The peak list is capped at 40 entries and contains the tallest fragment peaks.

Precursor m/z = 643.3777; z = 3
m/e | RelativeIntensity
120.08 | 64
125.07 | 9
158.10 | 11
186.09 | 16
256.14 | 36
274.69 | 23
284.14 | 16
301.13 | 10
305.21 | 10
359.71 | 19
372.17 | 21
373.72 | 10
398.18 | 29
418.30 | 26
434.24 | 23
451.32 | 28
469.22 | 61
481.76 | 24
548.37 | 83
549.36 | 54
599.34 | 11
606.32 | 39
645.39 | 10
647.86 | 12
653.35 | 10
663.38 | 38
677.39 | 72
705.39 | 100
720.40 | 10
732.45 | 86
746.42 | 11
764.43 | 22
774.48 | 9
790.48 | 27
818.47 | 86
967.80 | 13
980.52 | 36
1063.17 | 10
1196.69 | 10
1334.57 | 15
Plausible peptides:
1. [TMTpro]-IMNTFSVVPSPK[TMTpro], probability 99%
Monoisotopic mass: 1927.1098 Da
Mass error: +0.8 ppm
Share of listed intensity explained: 36%
Bond coverage: 6 of 11
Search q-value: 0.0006
Annotation:
* 120.08 = imm(F)
* 274.69 = y2++
* 305.21 = whole tag
* 418.30 = b1
* 451.32 = y1
* 548.37 = y2
* 663.38 = b3
* 732.45 = y4
* 746.42 = b4-H2O
* 764.43 = b4
* 980.52 = b6-H2O

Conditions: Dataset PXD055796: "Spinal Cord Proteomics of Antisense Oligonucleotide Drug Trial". In terms of species, the sample is from Homo sapiens. The sample: run type: fraction series; material: spinal cord tissue; extract: high-pH reversed-phase peptide fraction; fraction: 43. Enzyme used for proteolysis: trypsin. Run on Orbitrap Astral, fragmented with HCD.